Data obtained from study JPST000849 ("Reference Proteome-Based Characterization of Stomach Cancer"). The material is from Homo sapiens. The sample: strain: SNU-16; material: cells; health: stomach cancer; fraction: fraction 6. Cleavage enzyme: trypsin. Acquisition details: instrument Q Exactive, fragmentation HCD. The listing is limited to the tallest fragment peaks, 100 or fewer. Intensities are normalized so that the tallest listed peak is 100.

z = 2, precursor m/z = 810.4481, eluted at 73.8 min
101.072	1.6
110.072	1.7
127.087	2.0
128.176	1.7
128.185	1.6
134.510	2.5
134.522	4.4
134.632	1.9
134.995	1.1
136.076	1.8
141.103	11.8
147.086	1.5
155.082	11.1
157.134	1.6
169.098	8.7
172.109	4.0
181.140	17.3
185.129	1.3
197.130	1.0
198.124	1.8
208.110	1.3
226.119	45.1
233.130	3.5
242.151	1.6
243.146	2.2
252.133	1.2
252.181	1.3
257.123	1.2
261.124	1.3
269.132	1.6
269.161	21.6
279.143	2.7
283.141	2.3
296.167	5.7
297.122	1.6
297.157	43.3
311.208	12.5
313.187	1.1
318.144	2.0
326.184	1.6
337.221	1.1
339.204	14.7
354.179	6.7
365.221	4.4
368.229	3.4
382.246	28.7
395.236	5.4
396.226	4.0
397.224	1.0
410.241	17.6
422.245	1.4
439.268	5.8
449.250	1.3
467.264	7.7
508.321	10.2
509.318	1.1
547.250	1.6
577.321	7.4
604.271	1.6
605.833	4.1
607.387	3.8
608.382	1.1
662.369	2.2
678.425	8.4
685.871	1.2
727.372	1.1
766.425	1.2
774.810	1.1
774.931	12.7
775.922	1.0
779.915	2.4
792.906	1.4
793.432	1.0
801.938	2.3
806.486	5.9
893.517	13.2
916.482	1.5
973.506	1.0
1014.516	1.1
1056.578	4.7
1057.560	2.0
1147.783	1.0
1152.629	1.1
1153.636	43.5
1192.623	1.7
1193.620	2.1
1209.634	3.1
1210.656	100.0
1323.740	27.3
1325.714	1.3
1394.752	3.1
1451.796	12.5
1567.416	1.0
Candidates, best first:
1. APGAIGPYSQAVLVDR[Label:13C(6)], probability 0.99
Modified residues: a heavy SILAC label on R16
Theoretical neutral mass: 1618.8774 Da
Error: +2.6 ppm
Matched intensity: 84%
Bonds covered: 15 of 15
From protein: 2-iminobutanoate/2-iminopropanoate deaminase (RIDA, P52758)
Location: 14-29
Organism: Homo sapiens
Assigned peaks: imm. Q = 101.072, internal PG-28 = 127.087, imm. Y = 136.076, a2 = 141.103, internal PG = 155.082, internal AI-28 = 157.134, b2 = 169.098, y1 = 181.140, internal AI = 185.129, a3 = 198.124, b3-18 = 208.110, b3 = 226.119, internal PY-28 = 233.130, internal GAI = 242.151, internal PY = 261.124, a4 = 269.161, b4-18 = 279.143, y2 = 296.167, b4 = 297.157, internal GPY = 318.144, internal PGAI = 339.204, a5 = 382.246, y3 = 395.236, internal PGAIG = 396.226, b5 = 410.241, a6 = 439.268, b6-18 = 449.250, b6 = 467.264, y4 = 508.321, internal PYSQA = 547.250, y10^2 = 577.321, y11^2 = 605.833, y5 = 607.387, y12^2 = 662.369, y6 = 678.425, y15^2 = 774.931, precursor-17^2 = 801.938, y7 = 806.486, y8 = 893.517, y9 = 1056.578, y10 = 1153.636, y11-17 = 1193.620, y11 = 1210.656, y12 = 1323.740, y14 = 1451.796